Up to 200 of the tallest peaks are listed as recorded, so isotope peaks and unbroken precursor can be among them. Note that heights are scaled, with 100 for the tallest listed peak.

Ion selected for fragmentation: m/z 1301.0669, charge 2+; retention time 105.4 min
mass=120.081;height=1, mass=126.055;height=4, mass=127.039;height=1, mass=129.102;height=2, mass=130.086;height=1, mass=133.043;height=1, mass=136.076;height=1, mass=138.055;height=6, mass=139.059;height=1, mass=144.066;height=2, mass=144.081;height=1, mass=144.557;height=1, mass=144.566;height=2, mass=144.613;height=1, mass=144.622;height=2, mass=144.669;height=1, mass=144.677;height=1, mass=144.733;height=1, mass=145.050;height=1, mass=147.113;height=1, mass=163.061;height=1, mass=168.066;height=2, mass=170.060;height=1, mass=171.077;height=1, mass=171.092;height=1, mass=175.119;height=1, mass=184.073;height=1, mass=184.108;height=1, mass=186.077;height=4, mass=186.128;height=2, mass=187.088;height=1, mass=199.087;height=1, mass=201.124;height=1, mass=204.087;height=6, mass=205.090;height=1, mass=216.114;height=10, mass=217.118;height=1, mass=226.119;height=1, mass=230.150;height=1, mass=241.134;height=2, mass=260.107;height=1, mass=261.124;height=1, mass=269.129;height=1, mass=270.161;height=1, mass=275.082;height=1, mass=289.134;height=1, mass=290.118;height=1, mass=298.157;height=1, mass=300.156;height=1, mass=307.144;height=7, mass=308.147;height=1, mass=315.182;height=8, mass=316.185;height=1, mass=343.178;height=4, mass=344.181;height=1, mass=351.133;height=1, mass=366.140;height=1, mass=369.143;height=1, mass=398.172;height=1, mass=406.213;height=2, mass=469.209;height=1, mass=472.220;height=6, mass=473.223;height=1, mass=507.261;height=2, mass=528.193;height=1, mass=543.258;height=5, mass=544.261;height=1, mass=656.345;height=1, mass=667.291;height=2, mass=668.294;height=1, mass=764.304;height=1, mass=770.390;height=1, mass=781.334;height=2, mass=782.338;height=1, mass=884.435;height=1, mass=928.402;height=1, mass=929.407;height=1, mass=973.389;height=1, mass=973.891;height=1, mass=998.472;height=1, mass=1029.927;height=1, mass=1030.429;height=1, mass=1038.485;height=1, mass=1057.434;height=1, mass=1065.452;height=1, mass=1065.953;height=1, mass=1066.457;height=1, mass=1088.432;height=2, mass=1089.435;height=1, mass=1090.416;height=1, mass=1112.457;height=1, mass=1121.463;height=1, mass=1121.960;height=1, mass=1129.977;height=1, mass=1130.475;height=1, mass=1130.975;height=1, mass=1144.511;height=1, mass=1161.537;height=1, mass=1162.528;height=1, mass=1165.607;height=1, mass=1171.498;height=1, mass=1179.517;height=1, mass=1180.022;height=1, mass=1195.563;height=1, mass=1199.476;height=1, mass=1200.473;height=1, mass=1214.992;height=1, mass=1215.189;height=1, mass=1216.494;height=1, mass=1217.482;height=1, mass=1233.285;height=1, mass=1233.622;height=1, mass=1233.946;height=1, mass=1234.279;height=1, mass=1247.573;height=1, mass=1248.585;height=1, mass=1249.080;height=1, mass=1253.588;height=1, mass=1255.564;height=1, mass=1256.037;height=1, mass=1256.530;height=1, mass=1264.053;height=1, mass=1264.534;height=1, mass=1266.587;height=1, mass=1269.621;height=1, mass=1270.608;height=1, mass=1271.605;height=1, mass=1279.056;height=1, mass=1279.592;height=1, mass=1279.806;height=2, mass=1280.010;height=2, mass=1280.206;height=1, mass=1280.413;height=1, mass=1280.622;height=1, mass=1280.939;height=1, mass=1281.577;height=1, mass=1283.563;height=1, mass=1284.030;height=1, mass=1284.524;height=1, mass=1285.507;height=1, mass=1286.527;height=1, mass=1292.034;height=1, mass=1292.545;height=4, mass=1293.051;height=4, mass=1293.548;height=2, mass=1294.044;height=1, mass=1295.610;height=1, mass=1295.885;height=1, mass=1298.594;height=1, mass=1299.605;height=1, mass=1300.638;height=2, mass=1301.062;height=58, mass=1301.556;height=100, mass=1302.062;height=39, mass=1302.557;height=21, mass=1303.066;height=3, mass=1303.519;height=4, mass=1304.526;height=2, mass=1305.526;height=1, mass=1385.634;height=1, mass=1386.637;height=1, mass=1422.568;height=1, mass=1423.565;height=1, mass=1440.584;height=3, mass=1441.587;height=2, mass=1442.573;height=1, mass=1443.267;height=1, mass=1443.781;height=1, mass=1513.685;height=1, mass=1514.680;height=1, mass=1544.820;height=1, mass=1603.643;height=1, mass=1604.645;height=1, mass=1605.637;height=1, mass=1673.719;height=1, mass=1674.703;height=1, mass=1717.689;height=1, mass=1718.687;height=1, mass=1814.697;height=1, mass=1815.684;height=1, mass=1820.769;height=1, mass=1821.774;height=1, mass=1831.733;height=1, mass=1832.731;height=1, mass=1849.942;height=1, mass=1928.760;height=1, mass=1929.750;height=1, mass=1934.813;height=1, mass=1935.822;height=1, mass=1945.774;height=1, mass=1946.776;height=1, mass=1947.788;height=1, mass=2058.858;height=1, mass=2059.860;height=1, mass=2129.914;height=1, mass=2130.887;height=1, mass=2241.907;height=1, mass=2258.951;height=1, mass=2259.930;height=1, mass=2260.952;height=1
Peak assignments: 147.113 y1 +K; 307.144 y2 +C(cam); 406.213 y3 +V; 507.261 y4 +T; 667.291 y5 +C(cam); 781.334 y6 +N; 928.402 y7 +F; 1088.432 y8 +C(cam); 1216.494 y9 +Q; 1303.519 y10 +S; 1440.584 y11 +H; 1603.643 y12 +Y; 1717.689 y13 +N; 1831.733 y14 +N; 1945.774 y15 +N; 973.389 y15 2+; 2058.858 y16 +L; 1029.927 y16 2+; 2129.914 y17 +A; 1065.452 y17 2+; 2258.951 y18 +E; 1129.977 y18 2+; 1179.517 y19 2+ +V; 343.178 b2 +(cam)-WV; 472.220 b3 +E; 543.258 b4 +A; 656.345 b5 +L; 770.390 b6 +N; 884.435 b7 +N; 998.472 b8 +N; 1161.537 b9 +Y; 1298.594 b10 +H; 1385.634 b11 +S; 1513.685 b12 +Q; 1673.719 b13 +C(cam); 1820.769 b14 +F; 1934.813 b15 +N; 129.102 y1-H2O; 130.086 y1-NH3; 289.134 y2-H2O; 290.118 y2-NH3; 764.304 y6-NH3; 1199.476 y9-NH3; 1285.507 y10-H2O; 1422.568 y11-H2O; 1814.697 y14-NH3; 1928.760 y15-NH3; 2241.907 y18-NH3; 1121.463 y18-NH3 2+; 1144.511 b9-NH3; 1281.577 b10-NH3; 216.114 a1; 315.182 a2; 1292.545 precursor-NH3 2+; 1301.062 precursor 2+; 201.124 TV internal; 260.107 VC(cam) internal; 275.082 NC(cam) internal; 300.156 VEA internal; 120.081 Imm-F; 133.043 Imm-C(cam); 136.076 Imm-Y; 217.118 a1 iso1; 308.147 y2 iso1; 316.185 a2 iso1; 344.181 b2 iso1; 473.223 b3 iso1; 544.261 b4 iso1; 668.294 y5 iso1; 782.338 y6 iso1; 929.407 y7 iso1; 973.891 y15 2+ iso1; 1030.429 y16 2+ iso1; 1065.953 y17 2+ iso1; 1066.457 y17 2+ iso2; 1089.435 y8 iso1; 1121.960 y18-NH3 2+ iso1; 1130.475 y18 2+ iso1; 1130.975 y18 2+ iso2; 1180.022 y19 2+ iso1; 1200.473 y9-NH3 iso1; 1293.051 precursor-NH3 2+ iso1; 1293.548 precursor-NH3 2+ iso2; 1294.044 precursor-NH3 2+ iso3; 1299.605 b10 iso1; 1301.556 precursor 2+ iso1; 1302.062 precursor 2+ iso2; 1302.557 precursor 2+ iso3; 1304.526 y10 iso1; 1305.526 y10 iso2; 1386.637 b11 iso1; 1423.565 y11-H2O iso1; 1441.587 y11 iso1; 1514.680 b12 iso1; 1604.645 y12 iso1; 1605.637 y12 iso2; 1718.687 y13 iso1; 1821.774 b14 iso1; 1832.731 y14 iso1; 1929.750 y15-NH3 iso1; 1935.822 b15 iso1; 1946.776 y15 iso1; 1947.788 y15 iso2; 2059.860 y16 iso1
Proposed sequence: (cam)-WVEALNNNYHSQC(cam)FNC(cam)TVC(cam)K - 85%
Formula: C110H161N33O35S3 | Precursor mass error: +7.6 ppm | Intensity explained: 80% | Cleavages seen: 19 of 19 | Protein: PDZ and LIM domain protein Zasp (A0A8R2R3L2) | Protein positions: 2114-2133 | Taxon: Bombyx mori | Measured neutral mass: 2600.119 Da | Order not shown by the fragments: none

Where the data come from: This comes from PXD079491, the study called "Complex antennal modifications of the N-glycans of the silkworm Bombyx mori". Sample organism: Bombyx mori. Enzyme: trypsin. Spectra from Q Exactive HF, fragmentation method HCD.